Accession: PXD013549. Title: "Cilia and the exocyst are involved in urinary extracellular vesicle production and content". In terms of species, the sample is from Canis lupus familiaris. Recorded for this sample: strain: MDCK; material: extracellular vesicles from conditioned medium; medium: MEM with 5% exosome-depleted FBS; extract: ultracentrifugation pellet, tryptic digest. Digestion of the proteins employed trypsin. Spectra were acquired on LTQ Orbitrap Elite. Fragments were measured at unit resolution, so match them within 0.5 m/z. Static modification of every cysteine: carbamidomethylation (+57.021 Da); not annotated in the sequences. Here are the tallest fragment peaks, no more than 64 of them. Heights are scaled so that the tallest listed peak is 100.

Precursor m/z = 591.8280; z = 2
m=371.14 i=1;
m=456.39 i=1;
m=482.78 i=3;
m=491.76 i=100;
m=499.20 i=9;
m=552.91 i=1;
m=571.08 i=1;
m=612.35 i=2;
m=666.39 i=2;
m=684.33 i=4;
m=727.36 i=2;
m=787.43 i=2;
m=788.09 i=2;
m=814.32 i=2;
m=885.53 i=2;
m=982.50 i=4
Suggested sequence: SLPASDLPQVR (prob. 99%)
Matched intensity: 90% | Bonds covered: 4 of 10 | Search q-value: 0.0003 | From protein: Unconventional myosin-Id (MYO1D, F1PRN2) | Position in protein: 791-801
Fragment matches:
m=371.14 i=1 <none>;
m=456.39 i=1 <none>;
m=482.78 i=3 <y9-H2O++>;
m=491.76 i=100 <y9++>;
m=499.20 i=9 <y4>;
m=552.91 i=1 <none>;
m=571.08 i=1 <none>;
m=612.35 i=2 <none>;
m=666.39 i=2 <none>;
m=684.33 i=4 <b7>;
m=727.36 i=2 <y6>;
m=787.43 i=2 <none>;
m=788.09 i=2 <none>;
m=814.32 i=2 <y7>;
m=885.53 i=2 <none>;
m=982.50 i=4 <y9>